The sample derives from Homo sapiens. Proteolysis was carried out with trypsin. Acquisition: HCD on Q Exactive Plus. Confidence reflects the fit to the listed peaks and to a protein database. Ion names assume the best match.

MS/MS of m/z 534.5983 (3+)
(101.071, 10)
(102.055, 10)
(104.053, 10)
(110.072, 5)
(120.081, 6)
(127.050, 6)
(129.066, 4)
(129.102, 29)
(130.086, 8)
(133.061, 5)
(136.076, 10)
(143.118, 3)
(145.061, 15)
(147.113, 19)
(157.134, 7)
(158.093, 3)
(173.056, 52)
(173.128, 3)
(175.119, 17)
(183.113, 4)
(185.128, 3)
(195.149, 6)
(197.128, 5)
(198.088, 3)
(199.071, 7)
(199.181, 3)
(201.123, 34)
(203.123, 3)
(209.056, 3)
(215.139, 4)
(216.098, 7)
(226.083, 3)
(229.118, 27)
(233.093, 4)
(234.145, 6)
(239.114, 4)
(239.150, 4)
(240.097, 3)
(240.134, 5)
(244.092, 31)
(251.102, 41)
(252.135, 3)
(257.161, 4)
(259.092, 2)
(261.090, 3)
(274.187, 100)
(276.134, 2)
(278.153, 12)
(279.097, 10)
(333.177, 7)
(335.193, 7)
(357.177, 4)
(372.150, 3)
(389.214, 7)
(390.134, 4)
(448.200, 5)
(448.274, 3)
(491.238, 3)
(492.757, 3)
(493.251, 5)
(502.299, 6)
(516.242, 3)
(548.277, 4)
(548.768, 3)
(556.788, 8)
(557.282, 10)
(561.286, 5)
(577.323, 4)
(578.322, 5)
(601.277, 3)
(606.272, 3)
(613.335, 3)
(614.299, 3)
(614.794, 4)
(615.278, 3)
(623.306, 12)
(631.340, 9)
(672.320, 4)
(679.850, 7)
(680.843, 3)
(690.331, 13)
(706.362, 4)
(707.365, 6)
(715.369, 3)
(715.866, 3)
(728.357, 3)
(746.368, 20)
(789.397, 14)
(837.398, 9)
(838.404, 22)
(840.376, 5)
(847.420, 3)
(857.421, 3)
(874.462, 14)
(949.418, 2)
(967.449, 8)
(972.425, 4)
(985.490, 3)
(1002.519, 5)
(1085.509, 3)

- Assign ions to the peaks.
  175.119 y1 +R
274.187 y2 +V
389.214 y3 +D
502.299 y4 +L
631.340 y5 +E
746.368 y6 +D
874.462 y7 +K
1002.519 y8 +Q
623.306 y10^2 +DQ
679.850 y11^2 +L
715.369 y12^2 +A
173.056 b2 +N(+0.98)G
244.092 b3 +A
357.177 b4 +L
158.093 y1-17
257.161 y2-17
613.335 y5-18
728.357 y6-18
985.490 y8-17
492.757 y8-18^2
493.251 y8-17^2
556.788 y9-18^2
557.282 y9-17^2
614.299 y10-18^2
614.794 y10-17^2
706.362 y12-18^2
226.083 b3-18
838.404 b8-18
145.061 a2
216.098 a3
129.066 internal GA
157.134 internal AL-28
185.128 internal AL
201.123 internal LD-28
229.118 internal LD
372.150 internal DQQ
101.071 Q immonium
102.055 E immonium
715.866 y12^2+i

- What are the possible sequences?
  N(+0.98)GALDQQKDELDVR (prob. 0.98)

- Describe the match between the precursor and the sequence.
  Theory gives m/z 534.5970; the error is then +2.4 ppm.